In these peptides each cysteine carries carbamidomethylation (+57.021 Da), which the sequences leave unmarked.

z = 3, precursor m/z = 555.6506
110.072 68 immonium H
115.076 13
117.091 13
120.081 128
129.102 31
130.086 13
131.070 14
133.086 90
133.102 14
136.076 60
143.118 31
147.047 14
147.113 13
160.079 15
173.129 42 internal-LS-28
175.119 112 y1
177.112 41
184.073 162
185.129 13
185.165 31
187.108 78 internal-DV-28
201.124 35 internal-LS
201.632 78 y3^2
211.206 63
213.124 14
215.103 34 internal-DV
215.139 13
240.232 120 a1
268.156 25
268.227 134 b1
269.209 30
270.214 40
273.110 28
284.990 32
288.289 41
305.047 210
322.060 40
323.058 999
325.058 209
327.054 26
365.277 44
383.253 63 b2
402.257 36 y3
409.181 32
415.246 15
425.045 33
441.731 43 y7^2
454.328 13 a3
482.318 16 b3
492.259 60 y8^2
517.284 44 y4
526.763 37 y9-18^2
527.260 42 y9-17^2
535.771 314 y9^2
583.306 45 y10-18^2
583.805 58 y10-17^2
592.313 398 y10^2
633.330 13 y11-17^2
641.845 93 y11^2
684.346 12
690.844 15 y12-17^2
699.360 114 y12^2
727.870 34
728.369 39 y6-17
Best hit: (+210.20)-GDVLSTHLDDARR
Confidence: 85%
Other possibilities: none close
Modifications: myristoylation on the N-terminus
Calculated mass: 1663.9257 Da
Precursor mass error: +2.5 ppm
Explained intensity: 45%
Backbone bonds with an ion: 9 of 12
Neutral mass: 1663.930 Da
Order not shown by the fragments: H7-D9, A11-R12

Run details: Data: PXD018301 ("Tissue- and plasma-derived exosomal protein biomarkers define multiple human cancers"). The study covers Homo sapiens and Mus musculus. The sample: strain: 4T1 (breast cancer cell line); material: exosomes from cell culture supernatant; extract: sequential ultracentrifugation, tryptic digest. Peptides were generated by digestion with trypsin. Ions fragmented via HCD.